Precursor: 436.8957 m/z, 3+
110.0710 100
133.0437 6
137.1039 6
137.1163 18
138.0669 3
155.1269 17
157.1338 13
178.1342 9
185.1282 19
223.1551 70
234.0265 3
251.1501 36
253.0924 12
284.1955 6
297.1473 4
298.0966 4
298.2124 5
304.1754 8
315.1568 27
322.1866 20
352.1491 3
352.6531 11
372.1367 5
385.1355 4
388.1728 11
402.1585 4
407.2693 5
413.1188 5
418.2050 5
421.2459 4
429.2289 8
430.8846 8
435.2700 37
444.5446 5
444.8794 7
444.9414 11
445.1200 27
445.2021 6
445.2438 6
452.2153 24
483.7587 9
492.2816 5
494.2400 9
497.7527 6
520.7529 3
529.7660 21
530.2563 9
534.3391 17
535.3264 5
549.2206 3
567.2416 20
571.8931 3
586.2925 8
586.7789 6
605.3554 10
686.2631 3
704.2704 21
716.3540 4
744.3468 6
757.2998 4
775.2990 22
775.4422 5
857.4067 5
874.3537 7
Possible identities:
* HIALVAHDHC(cam)K(+8)	0.99
Calculated mass: 1307.6648 Da; Precursor error: +0.3 ppm; Matched intensity: 67%; Bond coverage: 9 of 10; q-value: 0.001; Protein match: Methylglyoxal synthase (mgsA, P0A732); Protein positions: 13-23; Species: Escherichia coli; Order not shown by the fragments: H1-I2
Annotation:
mz,ion
110.0710,imm. H
133.0437,imm. C(cam)
137.1163,y1-H2O
155.1269,y1
157.1338,internal IA-CO
185.1282,internal IA
223.1551,a2
251.1501,b2
253.0924,internal HD
284.1955,internal ALV
297.1473,y2-H2O
298.0966,internal HC(cam)
298.2124,internal IAL
304.1754,b3-H2O
315.1568,y2
322.1866,b3
352.6531,y5++
388.1728,y6++
407.2693,a4
413.1188,internal DHC(cam)
429.2289,b8++
430.8846,prec-H2O+++
435.2700,b4
452.2153,y3
529.7660,y9++
534.3391,b5
567.2416,y4

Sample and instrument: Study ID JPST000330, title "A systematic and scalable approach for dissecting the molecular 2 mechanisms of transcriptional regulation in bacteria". The sample is from Escherichia coli. The study combines massively parallel reporter assays, DNA affinity chromatography with SILAC mass spectrometry, and information-theoretic modelling to dissect bacterial promoters in Escherichia coli. Promoter DNA regions, such as those of dgoR and purT, are used as baits to identify the transcription factors that bind them, with scrambled DNA as a control. Peptides were generated by digestion with trypsin. Spectra from LTQ Orbitrap Elite, fragmentation method HCD.